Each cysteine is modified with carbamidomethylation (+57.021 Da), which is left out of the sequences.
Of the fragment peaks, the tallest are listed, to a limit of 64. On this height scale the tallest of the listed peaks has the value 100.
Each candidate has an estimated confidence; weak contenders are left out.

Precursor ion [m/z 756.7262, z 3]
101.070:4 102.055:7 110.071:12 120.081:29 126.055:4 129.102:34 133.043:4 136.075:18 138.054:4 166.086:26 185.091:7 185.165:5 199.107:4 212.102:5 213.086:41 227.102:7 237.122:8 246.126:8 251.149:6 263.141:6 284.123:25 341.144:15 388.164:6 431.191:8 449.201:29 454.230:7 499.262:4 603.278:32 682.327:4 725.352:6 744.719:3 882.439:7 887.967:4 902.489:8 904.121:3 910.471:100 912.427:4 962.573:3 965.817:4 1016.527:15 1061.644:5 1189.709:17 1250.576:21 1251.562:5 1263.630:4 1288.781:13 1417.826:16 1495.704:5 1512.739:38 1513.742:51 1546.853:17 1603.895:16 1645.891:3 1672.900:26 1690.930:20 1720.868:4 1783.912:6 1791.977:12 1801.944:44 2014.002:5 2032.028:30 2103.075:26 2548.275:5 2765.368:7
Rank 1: LKVLRSQHVQVEEGSEPDAF
Confidence in the match: secure
Modifications: none | Theoretical neutral mass: 2267.1546 Da | Error: +1.0 ppm | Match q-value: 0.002 | Organism: Mus musculus | Observed mass: 2267.157 Da | Residues whose order the peaks leave open: L1-H8, P17-D18
Explained peaks: immonium Q = 101.070, immonium E = 102.055, immonium H = 110.071, immonium F = 120.081, y1 = 166.086, int(PD-CO) = 185.091, int(EP-CO) = 199.107, int(PD) = 213.086, int(EP) = 227.102, y2 = 237.122, int(PDA) = 284.123, y4-H2O = 431.191, y4 = 449.201, b16^2+ = 910.471, b8 = 962.573, b18^2+ = 1016.527, b9 = 1061.644, b10 = 1189.709, b11 = 1288.781, b12 = 1417.826, b13 = 1546.853, b14 = 1603.895, b15-H2O = 1672.900, b15 = 1690.930, b16-H2O = 1801.944, b18-H2O = 2014.002, b18 = 2032.028, b19 = 2103.075

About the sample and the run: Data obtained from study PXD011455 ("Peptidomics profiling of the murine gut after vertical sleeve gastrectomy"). The specimen is from Mus musculus. Recorded for this sample: extract: 80% acetonitrile supernatant, HLB solid phase extraction, reduced and alkylated peptides. Enzyme field: none; sample not digested. Instrument for these spectra: Q Exactive.